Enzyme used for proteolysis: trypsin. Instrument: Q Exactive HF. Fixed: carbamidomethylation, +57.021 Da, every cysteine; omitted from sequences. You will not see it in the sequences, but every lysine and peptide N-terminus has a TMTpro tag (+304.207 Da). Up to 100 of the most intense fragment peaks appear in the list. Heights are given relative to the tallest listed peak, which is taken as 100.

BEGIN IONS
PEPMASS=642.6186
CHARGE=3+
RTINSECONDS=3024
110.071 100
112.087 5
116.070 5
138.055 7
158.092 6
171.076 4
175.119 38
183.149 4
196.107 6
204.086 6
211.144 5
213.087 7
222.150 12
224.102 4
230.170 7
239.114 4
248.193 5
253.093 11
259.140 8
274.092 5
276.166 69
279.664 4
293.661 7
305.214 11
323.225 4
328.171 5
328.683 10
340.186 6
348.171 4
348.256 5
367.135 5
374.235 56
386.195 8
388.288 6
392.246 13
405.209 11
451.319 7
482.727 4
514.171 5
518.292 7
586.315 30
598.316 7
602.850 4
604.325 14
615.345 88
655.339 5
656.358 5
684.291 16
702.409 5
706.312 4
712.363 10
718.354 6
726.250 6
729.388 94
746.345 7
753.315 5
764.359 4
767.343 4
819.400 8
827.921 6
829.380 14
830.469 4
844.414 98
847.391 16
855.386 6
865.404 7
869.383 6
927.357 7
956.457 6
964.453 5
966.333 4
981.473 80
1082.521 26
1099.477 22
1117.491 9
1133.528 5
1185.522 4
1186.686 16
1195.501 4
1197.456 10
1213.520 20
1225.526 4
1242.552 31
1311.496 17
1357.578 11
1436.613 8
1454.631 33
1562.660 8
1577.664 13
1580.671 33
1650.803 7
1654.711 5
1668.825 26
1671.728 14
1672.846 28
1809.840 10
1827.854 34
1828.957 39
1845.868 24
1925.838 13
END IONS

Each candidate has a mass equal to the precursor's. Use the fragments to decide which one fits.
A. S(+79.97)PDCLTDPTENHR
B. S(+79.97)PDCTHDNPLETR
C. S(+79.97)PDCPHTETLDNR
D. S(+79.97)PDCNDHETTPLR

B. Counting the matched b and y ions gives 6 for A, 15 for B, 7 for C and 6 for D.

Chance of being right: 0.99
Labelled peaks:
imm(H) 110.071
imm(R-NH3) 112.087
y1-NH3 158.092
y1 175.119
int PL-CO 183.149
int PL 211.144
int PD 213.087
int TH 239.114
int HD 253.093
y2-NH3 259.140
y2 276.166
cleaved tag 305.214
int PLE 340.186
int HDN 367.135
y3 405.209
y8-NH3^2 482.727
int DCTH 514.171
y4 518.292
b3-H3PO4 586.315
y5-NH3 598.316
y5 615.345
b3 684.291
y6-NH3 712.363
int PDCTHD 726.250
y6 729.388
b4-H3PO4 746.345
y7 844.414
b5-H3PO4 847.391
b5-H2O 927.357
y8-NH3 964.453
y8 981.473
y9 1082.521
b7-H3PO4 1099.477
b7 1197.456
b8-H3PO4 1213.520
y10-NH3 1225.526
y10 1242.552
b8 1311.496
y11 1357.578
y12-H2O 1436.613
y12 1454.631
parent 1925.838